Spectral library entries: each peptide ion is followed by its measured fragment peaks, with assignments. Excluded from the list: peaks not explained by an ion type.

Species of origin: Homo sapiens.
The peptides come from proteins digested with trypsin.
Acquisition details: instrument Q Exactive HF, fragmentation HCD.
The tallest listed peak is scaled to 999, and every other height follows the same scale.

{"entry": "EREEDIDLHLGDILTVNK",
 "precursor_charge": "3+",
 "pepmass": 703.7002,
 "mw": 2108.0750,
 "mz_array": [129.1019, 130.0859, 147.1124, 244.1278, 261.1550, 569.2599, 659.2596, 711.8262, 768.3678, 859.4860, 866.4273, 887.3702, 972.4539, 1000.4547],
 "intensity_array": [878, 308, 506, 199, 598, 478, 282, 935, 341, 321, 415, 999, 207, 797],
 "assignment": ["y1-18", "y1-17", "y1", "y2-17", "y2", "b9(2+)", "b5", "b12(2+)", "b13(2+)", "y8", "b15-18(2+)", "b7", "a8", "b8"]}
How sure: very strong

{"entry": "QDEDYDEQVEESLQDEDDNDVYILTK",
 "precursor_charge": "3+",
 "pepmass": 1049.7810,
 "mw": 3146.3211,
 "mz_array": [129.1022, 130.0862, 136.0757, 147.1128, 173.1284, 201.1234, 227.0663, 229.1183, 244.0928, 245.0770, 248.1605, 259.0927, 361.2447, 373.1353, 471.1348, 474.3285, 488.1622, 634.1997, 637.3918, 651.2260, 736.4603, 748.2412, 749.2285, 766.2523, 895.2949, 965.5297, 1005.3436, 1023.3533, 1080.5563, 1104.4109, 1105.4019, 1122.4237, 1195.5853, 1324.6281, 1439.6547, 1550.6907, 1567.7115],
 "intensity_array": [183, 161, 313, 416, 192, 201, 154, 201, 277, 238, 746, 200, 999, 297, 304, 466, 210, 216, 584, 219, 143, 147, 150, 267, 243, 184, 195, 494, 209, 176, 254, 314, 365, 273, 614, 273, 216],
 "assignment": ["y1-18", "y1-17", "Y immonium", "y1", "int. SL-28", "int. SL", "b2-17", "int. VE", "b2", "int. DE", "y2", "int. EE", "y3", "b3", "b4-17", "y4", "b4", "b5-17", "y5", "b5", "y6", "b6-18", "b6-17", "b6", "b7", "y8", "b8-18", "b8", "y9", "b9-18", "b9-17", "b9", "y10", "y11", "y12", "y13-17", "y13"]}
How sure: very strong